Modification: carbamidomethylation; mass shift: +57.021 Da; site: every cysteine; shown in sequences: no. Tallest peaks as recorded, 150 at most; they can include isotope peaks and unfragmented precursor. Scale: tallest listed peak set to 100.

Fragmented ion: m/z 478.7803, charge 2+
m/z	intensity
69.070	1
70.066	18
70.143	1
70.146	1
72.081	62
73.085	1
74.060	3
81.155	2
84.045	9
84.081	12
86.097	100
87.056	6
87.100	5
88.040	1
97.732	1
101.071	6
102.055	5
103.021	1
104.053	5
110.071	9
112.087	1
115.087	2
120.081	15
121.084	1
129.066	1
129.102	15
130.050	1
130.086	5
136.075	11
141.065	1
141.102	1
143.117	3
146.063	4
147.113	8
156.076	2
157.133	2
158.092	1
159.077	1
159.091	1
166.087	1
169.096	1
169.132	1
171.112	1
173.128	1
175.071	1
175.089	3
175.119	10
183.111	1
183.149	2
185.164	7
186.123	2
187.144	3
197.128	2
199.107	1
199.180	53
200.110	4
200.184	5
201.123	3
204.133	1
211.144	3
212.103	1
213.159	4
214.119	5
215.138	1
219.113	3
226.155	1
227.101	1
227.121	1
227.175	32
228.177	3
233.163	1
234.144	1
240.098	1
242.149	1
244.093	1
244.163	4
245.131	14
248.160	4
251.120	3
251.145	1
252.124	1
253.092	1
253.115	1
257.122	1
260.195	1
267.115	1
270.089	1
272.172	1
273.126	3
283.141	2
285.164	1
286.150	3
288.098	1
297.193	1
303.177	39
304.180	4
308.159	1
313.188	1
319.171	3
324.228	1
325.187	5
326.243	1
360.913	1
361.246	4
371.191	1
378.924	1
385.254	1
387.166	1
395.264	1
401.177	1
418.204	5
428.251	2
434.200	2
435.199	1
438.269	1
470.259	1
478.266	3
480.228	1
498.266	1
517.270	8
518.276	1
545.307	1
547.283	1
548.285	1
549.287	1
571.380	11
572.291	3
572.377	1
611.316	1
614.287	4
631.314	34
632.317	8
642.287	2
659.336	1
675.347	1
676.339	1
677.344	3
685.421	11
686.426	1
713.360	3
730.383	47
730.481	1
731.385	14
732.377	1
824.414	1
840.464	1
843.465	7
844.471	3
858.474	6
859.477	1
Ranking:
1. LLVNVDQR - secure
Calculated mass: 955.5451 Da; Cleavages seen: 7 of 7; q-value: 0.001; Protein match: Serine/threonine-protein kinase DCLK1 (Dclk1, Q9JLM8); Position in protein: 644-651; Measured neutral mass: 955.546 Da; Order not fixed by the main ion series: none
Fragment annotation: y1 175.119; y2 303.177; y3 418.204; y4 517.270; y5 631.314; y6 730.383; y7 843.465; b2 227.175; b3 326.243; y1-NH3 158.092; y2-H2O 285.164; y2-NH3 286.150; y3-NH3 401.177; y5-NH3 614.287; y6-NH3 713.360; a2 199.180; internal LV-CO 185.164; internal VN-CO 186.123; internal LV 213.159; internal VN 214.119; internal DQ 244.093; internal VNV 313.188; V immonium 72.081; Q-NH3 immonium 84.045; L/I immonium 86.097; N immonium 87.056; D immonium 88.040; Q immonium 101.071; R-NH3 immonium 112.087; V immonium iso1 73.085; L/I immonium iso1 87.100; a2 iso1 200.184; b2 iso1 228.177; y2 iso1 304.180; y4 iso1 518.276; y5 iso1 632.317; y6 iso1 731.385; y7 iso1 844.471

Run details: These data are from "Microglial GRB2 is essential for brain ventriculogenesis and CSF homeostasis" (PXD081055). Organism: Mus musculus. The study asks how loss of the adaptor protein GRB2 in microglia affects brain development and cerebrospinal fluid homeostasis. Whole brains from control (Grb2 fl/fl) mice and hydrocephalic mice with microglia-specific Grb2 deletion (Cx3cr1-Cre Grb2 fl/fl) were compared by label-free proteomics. Conditions of this sample: material: whole brain; genotype: microglia-specific Grb2 knockout (Cx3cr1-Cre Grb2 fl/fl); health: hydrocephalus. The peptides come from proteins digested with trypsin. Run on Q Exactive Plus, fragmented with HCD.